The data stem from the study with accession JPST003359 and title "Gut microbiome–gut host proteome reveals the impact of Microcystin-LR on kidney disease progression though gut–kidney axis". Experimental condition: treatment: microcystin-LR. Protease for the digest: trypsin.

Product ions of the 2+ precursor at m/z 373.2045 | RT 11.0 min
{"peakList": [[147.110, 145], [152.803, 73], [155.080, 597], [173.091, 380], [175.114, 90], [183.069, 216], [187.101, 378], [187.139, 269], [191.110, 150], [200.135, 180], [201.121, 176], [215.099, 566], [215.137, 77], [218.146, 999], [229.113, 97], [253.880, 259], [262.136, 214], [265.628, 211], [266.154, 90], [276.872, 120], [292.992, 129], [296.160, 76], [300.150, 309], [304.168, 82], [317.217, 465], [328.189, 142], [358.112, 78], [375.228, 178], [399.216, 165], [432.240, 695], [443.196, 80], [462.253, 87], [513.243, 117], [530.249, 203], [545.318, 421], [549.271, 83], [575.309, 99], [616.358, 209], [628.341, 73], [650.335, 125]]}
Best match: EALDVAK
Estimated probability: 99%
Modifications: none
Monoisotopic mass: 744.4018 Da
Bonds covered: 6 of 6
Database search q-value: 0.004
Neutral mass: 744.394 Da
Residues whose order the peaks leave open: none
Peak assignments:
y1 147.110
a2 173.091
y2-H2O 200.135
y2-NH3 201.121
y2 218.146
b3-H2O 296.160
int ALD 300.150
y3 317.217
int ALDV 399.216
y4 432.240
y5 545.318
y6 616.358